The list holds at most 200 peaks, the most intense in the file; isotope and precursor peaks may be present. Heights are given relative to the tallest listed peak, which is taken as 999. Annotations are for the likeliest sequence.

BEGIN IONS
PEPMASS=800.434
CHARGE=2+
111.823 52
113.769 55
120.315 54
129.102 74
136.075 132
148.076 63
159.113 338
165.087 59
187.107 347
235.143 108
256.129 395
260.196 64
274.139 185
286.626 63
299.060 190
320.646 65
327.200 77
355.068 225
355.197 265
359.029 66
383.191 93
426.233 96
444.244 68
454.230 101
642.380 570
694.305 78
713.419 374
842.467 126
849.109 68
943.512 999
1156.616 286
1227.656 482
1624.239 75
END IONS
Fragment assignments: y9 at 943.512 | y6 at 642.380 | y12 at 1227.656 | b3-H2O at 256.129 | y7 at 713.419 | b2 at 187.107 | a2 at 159.113 | y11 at 1156.616 | b4-H2O at 355.197 | b3 at 274.139 | y8 at 842.467 | b5-H2O at 426.233 | internal PAVD at 383.191 | y1-H2O at 129.102 | b5 at 444.244 | y2 at 260.196
Candidates:
1. SVSVANVTEAPAVDIK - 0.50
2. SVSVANVTEAPAVDLK - 0.50
The sequence fits with Ile and with Leu.
Observed mass: 1598.853 Da

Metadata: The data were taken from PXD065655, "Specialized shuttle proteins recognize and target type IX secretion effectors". The sample was prepared from Flavobacterium johnsoniae. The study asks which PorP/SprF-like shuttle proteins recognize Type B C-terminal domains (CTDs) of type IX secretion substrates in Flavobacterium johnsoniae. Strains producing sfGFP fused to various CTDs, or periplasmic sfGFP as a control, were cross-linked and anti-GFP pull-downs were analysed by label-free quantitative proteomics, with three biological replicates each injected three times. Peptides were generated by digestion with trypsin. Instrument of acquisition: Q Exactive Plus. Charge deconvolution was applied to those fragments whose charge was readable.